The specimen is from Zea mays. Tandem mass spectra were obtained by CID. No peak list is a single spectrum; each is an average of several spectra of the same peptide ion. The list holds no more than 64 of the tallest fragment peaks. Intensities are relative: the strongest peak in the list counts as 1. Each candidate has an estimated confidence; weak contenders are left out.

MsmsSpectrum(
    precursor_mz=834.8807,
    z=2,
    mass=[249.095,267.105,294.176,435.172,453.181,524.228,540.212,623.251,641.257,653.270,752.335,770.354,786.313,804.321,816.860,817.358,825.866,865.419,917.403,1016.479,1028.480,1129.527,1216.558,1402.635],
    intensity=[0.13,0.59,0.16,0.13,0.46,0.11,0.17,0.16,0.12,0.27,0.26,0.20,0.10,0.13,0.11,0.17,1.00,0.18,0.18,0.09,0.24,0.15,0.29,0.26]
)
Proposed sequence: EHWSTYIVEDDFK 99%
PTMs: none
Formula: C77H105N17O25
Calculated monoisotopic mass: 1667.7468 Da
Residues the ladder does not order: F12-K13
Assignments:
y2	294.176
y4	524.228
y5	653.270
y6	752.335
y7	865.419
y8	1028.480
y9	1129.527
y10	1216.558
y11	1402.635
y12²⁺	770.354
b2	267.105
b3	453.181
b4	540.212
b5	641.257
b6	804.321
b7	917.403
b8	1016.479
b2-H2O	249.095
b3-H2O	435.172
b5-H2O	623.251
b6-H2O	786.313
precursor-H2O²⁺	825.866